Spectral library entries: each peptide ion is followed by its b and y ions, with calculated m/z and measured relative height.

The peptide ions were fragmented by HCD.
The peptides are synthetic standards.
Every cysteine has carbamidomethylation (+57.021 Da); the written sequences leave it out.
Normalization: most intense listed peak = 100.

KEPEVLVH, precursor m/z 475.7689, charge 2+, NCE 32
156.077 100 y1
255.145 35 y2
258.145 17 b2
347.200 37 y6(2+)
368.229 19 y3
467.298 14 y4
583.309 6 b5
596.340 10 y5
693.393 68 y6
696.393 5 b6
795.461 3 b7
822.436 5 y7

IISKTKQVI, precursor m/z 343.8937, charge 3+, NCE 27
132.102 71 y1
227.175 18 b2
231.170 23 y2
358.737 23 y6(2+)
359.229 14 y3
400.255 4 b7(2+)
402.253 100 y7(2+)
442.302 1 b4
449.790 12 b8(2+)
458.795 66 y8(2+)
487.324 13 y4
543.350 3 b5
588.372 49 y5
671.445 6 b6
716.466 30 y6
799.504 3 b7
803.499 59 y7

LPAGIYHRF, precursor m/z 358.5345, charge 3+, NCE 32
211.144 2 b2
230.127 5 y3(2+)
311.658 16 y4(2+)
322.187 19 y2
339.203 8 b4
368.200 8 y5(2+)
396.711 16 y6(2+)
432.230 17 y7(2+)
459.246 54 y3
480.756 3 y8(2+)
622.310 100 y4
735.394 11 y5
792.415 60 y6
863.452 59 y7

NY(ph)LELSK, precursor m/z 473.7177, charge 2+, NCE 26
147.113 23 y1
234.145 62 y2
347.229 41 y3
358.080 64 b2
416.696 2 y6(2+)
471.164 15 b3
476.271 42 y4
589.356 100 y5
600.207 16 b4
713.291 5 b5
800.323 1 b6
832.385 57 y6

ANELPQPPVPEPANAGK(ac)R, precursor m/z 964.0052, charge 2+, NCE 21
175.119 2 y1
186.087 2 b2
315.130 10 b3
402.246 2 y3
428.214 16 b4
637.846 45 y12(2+)
653.325 29 b6
750.402 100 y14(2+)
755.416 9 y7
806.944 10 y15(2+)
871.465 2 y16(2+)
946.499 17 b9
981.511 29 y9
1172.595 6 b11
1177.632 5 y11
1274.685 52 y12
1499.797 17 y14

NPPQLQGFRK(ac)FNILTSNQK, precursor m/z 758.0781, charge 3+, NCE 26
147.113 2 y1
212.103 9 b2
309.156 1 b3
476.246 3 y4
550.298 1 b5
577.294 8 y5
678.357 3 b6
690.378 11 y6
695.894 5 y11(2+)
735.378 3 b7
791.928 1 b13(2+)
797.939 16 y13(2+)
803.462 2 y7
861.968 18 y14(2+)
898.994 1 b15(2+)
917.505 4 y8
918.510 20 y15(2+)
942.510 1 b16(2+)
982.539 11 y16(2+)
1031.066 100 y17(2+)
1079.592 5 y18(2+)

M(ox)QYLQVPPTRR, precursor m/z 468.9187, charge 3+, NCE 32
175.119 33 y1
265.164 9 y4(2+)
276.101 17 b2
313.690 81 y5(2+)
363.224 24 y6(2+)
427.254 35 y7(2+)
439.165 13 b3
483.796 74 y8(2+)
529.320 19 y4
552.249 3 b4
565.327 100 y9(2+)
626.373 45 y5
629.357 25 y10(2+)
725.442 5 y6
853.500 2 y7

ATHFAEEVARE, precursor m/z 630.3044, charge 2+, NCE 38
148.060 6 y1
173.092 4 b2
304.162 6 y2
310.151 54 b3
375.199 8 y3
457.219 10 b4
474.267 22 y4
528.257 3 b5
544.262 23 y9(2+)
594.786 2 y10(2+)
603.310 25 y5
657.299 2 b6
732.352 24 y6
786.342 4 b7
803.389 100 y7
950.458 99 y8
1087.517 8 y9